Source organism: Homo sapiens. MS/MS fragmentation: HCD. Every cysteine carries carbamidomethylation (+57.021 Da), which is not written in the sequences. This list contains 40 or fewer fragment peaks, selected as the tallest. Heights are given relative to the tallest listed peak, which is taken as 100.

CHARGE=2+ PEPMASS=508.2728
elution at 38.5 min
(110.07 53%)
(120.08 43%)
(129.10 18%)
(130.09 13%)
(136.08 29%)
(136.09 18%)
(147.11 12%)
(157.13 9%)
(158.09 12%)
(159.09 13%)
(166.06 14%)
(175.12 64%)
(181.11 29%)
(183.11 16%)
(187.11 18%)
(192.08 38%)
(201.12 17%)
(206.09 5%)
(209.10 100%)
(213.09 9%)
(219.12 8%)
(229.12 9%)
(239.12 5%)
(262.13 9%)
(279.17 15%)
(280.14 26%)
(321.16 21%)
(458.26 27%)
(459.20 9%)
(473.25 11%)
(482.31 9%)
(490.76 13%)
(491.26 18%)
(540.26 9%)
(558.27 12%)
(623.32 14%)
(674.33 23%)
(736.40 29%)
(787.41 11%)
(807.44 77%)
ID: AHALDGLYR - confident, 99%
Modified residues: none; Molecular formula: C45H70N14O13; Calculated monoisotopic mass: 1014.5247 Da; Mass error: +6.3 ppm; Matched intensity: 57%; Order taken from the database: A1-H2, D5-Y8
Peak assignments:
ion	m/z
y1	175.12
y5	623.32
y6	736.40
y7	807.44
b2	209.10
b3	280.14
y1-NH3	158.09
y2-NH3	321.16
y4-NH3	491.26
b3-H2O	262.13
a2	181.11
internal LD-CO	201.12
internal LD	229.12
Imm-H	110.07
Imm-Y	136.08